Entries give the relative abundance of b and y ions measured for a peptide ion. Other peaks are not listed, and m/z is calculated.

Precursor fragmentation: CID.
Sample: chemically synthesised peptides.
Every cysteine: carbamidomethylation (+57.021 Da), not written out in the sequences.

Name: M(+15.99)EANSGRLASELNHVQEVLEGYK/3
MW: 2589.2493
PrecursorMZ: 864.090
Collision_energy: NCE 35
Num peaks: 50
277.085 2 b2
305.166 1 y5++
310.176 3 y2
348.122 2 b3
367.198 14 y3
419.221 1 y7++
438.206 3 b8++
462.165 3 b4
473.724 5 b9++
483.251 2 y8++
496.240 10 y4
517.240 4 b10++
549.197 5 b5
601.314 17 y10++
606.219 5 b6
609.324 8 y5
638.304 5 b12++
658.336 16 y11++
695.325 5 b13++
708.393 20 y6
714.878 15 y12++
762.320 9 b7
763.854 28 b14++
779.399 11 y13++
813.389 33 b15++
837.435 100 y7
858.434 3 y15++
875.404 1 b8
877.418 7 b16++
914.976 13 y16++
941.939 17 b17++
946.441 9 b9
965.494 40 y8
991.473 28 b18++
993.026 12 y17++
1021.537 11 y18++
1048.016 14 b19++
1064.562 42 y9
1112.537 32 b20++
1122.074 5 y20++
1141.047 18 b21++
1157.593 10 y21++
1162.516 15 b11
1201.621 18 y10
1222.579 20 b22++
1275.600 10 b12
1315.664 14 y11
1389.643 11 b13
1428.748 2 y12
1526.702 2 b14

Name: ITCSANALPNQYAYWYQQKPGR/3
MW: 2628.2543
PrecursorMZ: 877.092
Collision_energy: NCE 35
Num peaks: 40
293.177 1 y5++
329.193 2 y3
357.206 2 y6++
375.170 1 b3
438.738 1 y7++
457.288 1 y4
462.202 1 b4
531.778 1 y8++
533.239 1 b5
585.347 1 y5
613.309 1 y9++
647.282 3 b6
648.828 2 y10++
713.405 1 y6
718.319 7 b7
794.389 1 y12++
831.403 9 b8
899.937 100 y14++
928.456 1 b9
956.479 54 y15++
991.997 25 y16++
1042.499 1 b10
1049.019 47 y17++
1062.548 1 y8
1084.537 16 y18++
1128.053 22 y19++
1151.042 1 b19++
1170.557 1 b11
1199.568 2 b20++
1208.069 20 y20++
1225.611 1 y9
1258.592 2 y21++
1296.648 1 y10
1333.620 1 b12
1404.658 1 b13
1459.712 1 y11
1567.721 1 b14
1587.770 1 y12
1753.800 1 b15
1798.866 1 y14

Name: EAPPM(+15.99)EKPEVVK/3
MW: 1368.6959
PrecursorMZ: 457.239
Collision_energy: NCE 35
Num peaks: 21
147.113 1 y1
173.128 1 y3++
201.087 1 b2
246.181 1 y2
286.176 3 y5++
298.140 1 b3
345.250 1 y3
350.224 3 y6++
395.193 1 b4
400.186 1 b7++
414.745 14 y7++
448.713 1 b8++
474.292 1 y4
488.263 18 y8++
536.789 100 y9++
542.228 1 b5
571.345 3 y5
585.315 75 y10++
620.834 1 y11++
671.271 1 b6
799.365 1 b7

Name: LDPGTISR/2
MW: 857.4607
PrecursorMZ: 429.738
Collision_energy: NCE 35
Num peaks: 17
175.119 1 y1
229.118 12 b2
238.645 1 y4++
262.151 1 y2
267.156 1 y5++
315.682 100 y6++
326.171 1 b3
373.196 1 y7++
375.235 1 y3
383.193 1 b4
476.283 1 y4
484.240 1 b5
533.304 1 y5
597.324 1 b6
630.357 24 y6
684.356 1 b7
745.384 1 y7

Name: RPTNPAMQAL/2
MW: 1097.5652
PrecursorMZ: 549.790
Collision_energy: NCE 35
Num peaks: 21
203.139 4 y2
254.161 1 b2
283.656 1 b5++
319.174 1 b6++
331.198 4 y3
355.209 1 b3
384.695 4 b7++
448.724 23 b8++
462.238 4 y4
469.252 8 b4
484.243 100 b9++
533.275 2 y5
566.305 1 b5
630.328 5 y6
637.342 7 b6
744.371 1 y7
768.382 10 b7
845.419 1 y8
896.441 11 b8
942.471 1 y9
967.478 3 b9

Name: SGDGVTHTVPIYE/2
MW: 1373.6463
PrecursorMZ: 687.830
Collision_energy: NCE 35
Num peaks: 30
260.088 1 b3
311.124 29 y2
317.109 1 b4
378.170 1 b8++
416.178 1 b5
424.208 1 y3
476.230 1 b10++
480.245 1 y8++
517.225 1 b6
521.261 96 y4
529.779 1 y9++
532.772 4 b11++
558.290 1 y10++
614.304 58 b12++
615.804 2 y11++
620.329 2 y5
644.314 1 y12++
654.284 1 b7
721.377 1 y6
755.332 2 b8
854.400 100 b9
858.436 1 y7
951.453 2 b10
959.483 4 y8
1058.552 1 y9
1064.537 48 b11
1115.573 1 y10
1227.600 5 b12
1230.600 1 y11
1287.622 1 y12

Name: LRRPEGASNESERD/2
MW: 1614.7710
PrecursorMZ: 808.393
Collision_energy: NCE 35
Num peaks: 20
426.294 2 b3
506.221 8 y4
523.346 1 b4
555.786 1 b10++
599.302 3 b11++
635.263 4 y5
652.389 16 b5
663.823 10 b12++
673.800 5 y12++
741.874 100 b13++
749.306 1 y6
751.851 23 y13++
907.375 1 y8
964.397 17 y9
981.522 4 b9
1093.439 2 y10
1110.565 5 b10
1190.492 4 y11
1197.597 2 b11
1326.640 21 b12